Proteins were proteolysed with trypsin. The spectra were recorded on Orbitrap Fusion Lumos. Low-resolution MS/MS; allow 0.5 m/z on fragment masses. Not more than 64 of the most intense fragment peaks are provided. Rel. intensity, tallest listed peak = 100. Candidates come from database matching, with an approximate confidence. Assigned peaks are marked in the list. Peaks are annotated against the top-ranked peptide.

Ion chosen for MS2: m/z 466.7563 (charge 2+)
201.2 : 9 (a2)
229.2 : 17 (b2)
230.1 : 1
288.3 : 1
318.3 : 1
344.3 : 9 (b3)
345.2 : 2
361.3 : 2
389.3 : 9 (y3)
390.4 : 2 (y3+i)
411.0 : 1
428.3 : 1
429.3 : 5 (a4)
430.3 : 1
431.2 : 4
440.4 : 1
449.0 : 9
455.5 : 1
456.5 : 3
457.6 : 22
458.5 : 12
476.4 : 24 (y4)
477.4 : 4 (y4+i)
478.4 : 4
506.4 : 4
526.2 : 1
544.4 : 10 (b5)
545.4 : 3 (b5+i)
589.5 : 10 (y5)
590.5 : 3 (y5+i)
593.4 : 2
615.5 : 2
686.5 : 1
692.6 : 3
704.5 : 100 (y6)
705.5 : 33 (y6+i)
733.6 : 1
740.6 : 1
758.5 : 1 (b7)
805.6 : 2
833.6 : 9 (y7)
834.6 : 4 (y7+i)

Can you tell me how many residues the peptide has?
Residues: 8.

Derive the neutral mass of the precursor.
931.498 Da, where the mass equals 2 times (m/z − 1.00728).

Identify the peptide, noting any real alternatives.
VEDLSTIR [99%]

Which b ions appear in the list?
b2, b3, b5 and b7.

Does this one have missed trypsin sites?
There are none.

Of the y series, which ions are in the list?
y3, y4, y5, y6 and y7.